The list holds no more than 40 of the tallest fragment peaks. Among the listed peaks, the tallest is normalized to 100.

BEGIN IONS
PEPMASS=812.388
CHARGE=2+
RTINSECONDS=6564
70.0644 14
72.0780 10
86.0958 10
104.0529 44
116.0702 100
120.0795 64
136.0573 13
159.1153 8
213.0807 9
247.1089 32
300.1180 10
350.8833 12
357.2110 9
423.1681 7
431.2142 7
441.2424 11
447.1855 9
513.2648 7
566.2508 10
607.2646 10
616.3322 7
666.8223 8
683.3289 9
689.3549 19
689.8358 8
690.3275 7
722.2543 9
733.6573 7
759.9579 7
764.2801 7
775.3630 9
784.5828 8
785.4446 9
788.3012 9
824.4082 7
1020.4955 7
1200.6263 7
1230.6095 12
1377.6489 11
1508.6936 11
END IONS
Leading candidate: SVGLFANIESPDFMP
How sure: more likely than not
Measured neutral mass: 1622.761 Da
Explained peaks:
y1 116.0702
imm F 120.0795
imm M 104.0529
y2 247.1089
b7 689.3549
imm P 70.0644
b14 1508.6936
b13 1377.6489
int. SPD 300.1180
imm V 72.0780
imm L/I 86.0958
int. SPDF 447.1855
b4 357.2110
a2 159.1153

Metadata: The specimen is from Haloferax mediterranei ATCC 33500. Sample conditions: strain: R-4 (ATCC 33500); material: membrane fraction (detergent micelles); genotype: wild type; treatment: anaerobic with 50 mM nitrate (denitrifying); time: 6 days anaerobic incubation; medium: 20% salt water with 0.5% yeast extract; extract: Triton X-100 solubilised membrane proteins; method: reversed-phase peptide LC, positive ESI QTOF, Auto MS/MS. Peptides were generated by digestion with trypsin. Precursor fragmentation: CID.